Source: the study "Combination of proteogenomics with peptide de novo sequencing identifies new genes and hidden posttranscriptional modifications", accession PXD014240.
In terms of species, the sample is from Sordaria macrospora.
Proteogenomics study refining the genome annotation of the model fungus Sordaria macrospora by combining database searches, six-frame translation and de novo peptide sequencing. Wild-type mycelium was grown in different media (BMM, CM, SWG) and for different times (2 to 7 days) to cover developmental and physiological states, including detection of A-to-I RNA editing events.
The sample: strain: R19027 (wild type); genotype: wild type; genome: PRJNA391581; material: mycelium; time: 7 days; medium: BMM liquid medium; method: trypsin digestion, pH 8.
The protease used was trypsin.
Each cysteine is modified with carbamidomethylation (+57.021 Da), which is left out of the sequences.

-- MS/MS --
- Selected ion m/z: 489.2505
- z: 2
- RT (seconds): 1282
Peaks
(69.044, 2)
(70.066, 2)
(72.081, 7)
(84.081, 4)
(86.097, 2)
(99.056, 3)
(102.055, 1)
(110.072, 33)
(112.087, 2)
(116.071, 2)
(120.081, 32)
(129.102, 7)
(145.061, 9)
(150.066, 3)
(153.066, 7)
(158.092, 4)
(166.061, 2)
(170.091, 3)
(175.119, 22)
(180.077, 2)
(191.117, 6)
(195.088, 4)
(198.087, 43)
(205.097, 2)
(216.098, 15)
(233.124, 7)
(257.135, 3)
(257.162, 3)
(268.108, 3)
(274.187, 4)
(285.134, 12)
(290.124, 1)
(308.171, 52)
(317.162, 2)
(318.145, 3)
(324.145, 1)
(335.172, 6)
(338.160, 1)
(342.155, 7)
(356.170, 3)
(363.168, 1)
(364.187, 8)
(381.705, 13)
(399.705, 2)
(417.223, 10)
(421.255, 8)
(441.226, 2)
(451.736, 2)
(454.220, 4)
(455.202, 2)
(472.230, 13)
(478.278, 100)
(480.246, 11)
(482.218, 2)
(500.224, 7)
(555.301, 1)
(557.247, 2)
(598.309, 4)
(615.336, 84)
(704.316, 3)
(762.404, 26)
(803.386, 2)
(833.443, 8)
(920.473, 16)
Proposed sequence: GSAFHGFVR, probability 99%
Mods: none | Molecular formula: C45H64N14O11 | Intensity explained: 87% | Backbone bonds with an ion: 8 of 8 | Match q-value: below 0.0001 | Protein match: Uricase (SMACR_02127, A0A8S8ZWE1) | Observed mass: 976.486 Da | Order taken from the database: none
Peaks accounted for:
mz,ion
72.081,imm V
110.072,imm H
112.087,imm R-NH3
120.081,imm F
145.061,b2
158.092,y1-NH3
175.119,y1
195.088,internal-HG
198.087,b3-H2O
205.097,internal-GF
216.098,b3
257.162,y2-NH3
274.187,y2
285.134,internal-FH
308.171,y5++
335.172,a4
342.155,internal-FHG
356.170,internal-AFH
363.168,b4
381.705,y6++
417.223,y7++
421.255,y3
441.226,internal-HGFV
451.736,y8-H2O++
472.230,a5
478.278,y4
480.246,parent-H2O++
482.218,b5-H2O
500.224,b5
557.247,b6
598.309,y5-NH3
615.336,y5
704.316,b7
762.404,y6
803.386,b8
833.443,y7
920.473,y8